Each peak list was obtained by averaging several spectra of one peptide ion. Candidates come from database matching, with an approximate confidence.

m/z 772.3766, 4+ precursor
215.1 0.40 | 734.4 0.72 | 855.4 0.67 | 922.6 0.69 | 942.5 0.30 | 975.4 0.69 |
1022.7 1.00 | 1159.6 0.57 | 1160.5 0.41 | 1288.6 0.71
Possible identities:
#1 RFGFVTM[Oxidation]STAEEANAAVEALNGTEVGDRK 0.90
Chemical formula: C130H208N38O47S
Order taken from the database: R1-M7, A10-E11, E12-V17, A19-L20, N21-K29
Labelled peaks: {"y20++": 1022.7, "y12": 1288.6, "y9": 975.4, "y18++": 922.6, "b7": 855.4, "y11": 1159.6, "y11 13C": 1160.5, "b8": 942.5}

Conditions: organism=Zea mays. Note that fragmentation was by HCD. Low-resolution MS/MS; allow 0.5 m/z on fragment masses.